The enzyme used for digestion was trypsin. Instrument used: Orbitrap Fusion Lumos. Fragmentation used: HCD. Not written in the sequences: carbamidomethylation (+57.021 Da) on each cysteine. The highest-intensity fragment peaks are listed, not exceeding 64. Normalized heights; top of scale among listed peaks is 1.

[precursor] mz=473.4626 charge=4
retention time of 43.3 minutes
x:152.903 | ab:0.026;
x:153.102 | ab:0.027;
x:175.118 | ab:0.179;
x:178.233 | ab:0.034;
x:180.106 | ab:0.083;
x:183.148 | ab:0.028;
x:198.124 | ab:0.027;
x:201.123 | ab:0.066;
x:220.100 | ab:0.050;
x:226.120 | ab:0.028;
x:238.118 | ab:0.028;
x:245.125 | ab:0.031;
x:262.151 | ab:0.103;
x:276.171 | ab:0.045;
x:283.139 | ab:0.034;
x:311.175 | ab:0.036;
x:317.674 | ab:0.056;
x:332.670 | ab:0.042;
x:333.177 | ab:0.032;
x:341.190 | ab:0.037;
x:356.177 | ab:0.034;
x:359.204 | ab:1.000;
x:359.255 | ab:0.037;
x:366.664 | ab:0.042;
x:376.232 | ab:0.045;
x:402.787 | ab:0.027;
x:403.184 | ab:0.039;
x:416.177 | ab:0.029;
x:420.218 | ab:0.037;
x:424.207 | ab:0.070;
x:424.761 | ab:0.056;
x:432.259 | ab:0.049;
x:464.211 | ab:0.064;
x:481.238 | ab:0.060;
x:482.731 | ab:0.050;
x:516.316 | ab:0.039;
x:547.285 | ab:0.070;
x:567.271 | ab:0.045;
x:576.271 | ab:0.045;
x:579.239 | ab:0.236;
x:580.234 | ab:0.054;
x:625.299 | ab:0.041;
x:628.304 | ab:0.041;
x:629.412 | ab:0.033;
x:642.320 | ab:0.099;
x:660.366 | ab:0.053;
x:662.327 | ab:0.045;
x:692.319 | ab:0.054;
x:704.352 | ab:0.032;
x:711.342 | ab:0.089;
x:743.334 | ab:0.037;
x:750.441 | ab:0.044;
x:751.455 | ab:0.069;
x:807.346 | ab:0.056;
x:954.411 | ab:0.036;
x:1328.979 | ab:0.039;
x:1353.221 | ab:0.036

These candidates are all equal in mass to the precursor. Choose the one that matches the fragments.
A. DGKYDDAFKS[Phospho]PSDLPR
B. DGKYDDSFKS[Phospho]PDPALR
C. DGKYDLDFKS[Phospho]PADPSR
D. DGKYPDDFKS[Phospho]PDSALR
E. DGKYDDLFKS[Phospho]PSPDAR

The answer is C. b and y ions that find a matching peak: 3 for A, 3 for B, 10 for C, 2 for D and 6 for E.

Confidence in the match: near certain, 99%
Matched peaks:
- y3, 359.204
- b5, 579.239
- y1, 175.118
- y2, 262.151
- y6, 642.320
- y7-H3PO4, 711.342
- y3^2, 180.106
- b4, 464.211
- b7, 807.346
- b6, 692.319
- int(FK), 276.171
- b10-H3PO4^2, 576.271
- y6-NH3, 625.299
- y3-H2O, 341.190
- y8-H3PO4^2, 420.218
- b8, 954.411
- y7-H3PO4^2, 356.177
- b3-H2O, 283.139
- y2-NH3, 245.125